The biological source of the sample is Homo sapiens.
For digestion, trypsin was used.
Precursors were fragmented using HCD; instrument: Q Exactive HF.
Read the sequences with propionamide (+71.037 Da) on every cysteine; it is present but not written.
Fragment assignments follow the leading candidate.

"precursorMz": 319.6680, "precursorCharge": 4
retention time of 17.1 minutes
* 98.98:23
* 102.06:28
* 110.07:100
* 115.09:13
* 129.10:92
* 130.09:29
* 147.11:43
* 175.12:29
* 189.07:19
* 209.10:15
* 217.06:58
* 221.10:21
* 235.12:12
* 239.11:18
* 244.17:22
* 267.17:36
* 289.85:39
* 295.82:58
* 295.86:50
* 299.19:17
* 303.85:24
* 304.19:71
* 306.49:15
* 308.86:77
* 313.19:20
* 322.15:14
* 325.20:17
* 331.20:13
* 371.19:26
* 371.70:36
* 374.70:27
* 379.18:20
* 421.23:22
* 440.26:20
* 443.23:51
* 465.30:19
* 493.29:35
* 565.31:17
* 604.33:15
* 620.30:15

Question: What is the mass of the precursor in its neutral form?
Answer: 1274.643 Da, obtained as 4 × (m/z − 1.00728).

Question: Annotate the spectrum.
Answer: 102.06: imm E, 110.07: imm H, 129.10: y1-H2O, 130.09: y1-NH3, 147.11: y1, 221.10: b2-H2O, 239.11: b2, 244.17: y2, 322.15: b3-H2O, 331.20: y3, 565.31: y5

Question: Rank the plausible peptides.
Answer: HTTENKPHSPK
Assignment confidence: 99%
Alternative assignments: -

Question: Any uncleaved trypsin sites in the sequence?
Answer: There are none.

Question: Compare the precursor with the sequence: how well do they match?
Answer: The m/z calculates to 319.6665, so the error is +4.8 ppm.

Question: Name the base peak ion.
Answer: mz=110.07; ion=imm H; description=the immonium ion of histidine

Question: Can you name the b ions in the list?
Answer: b2.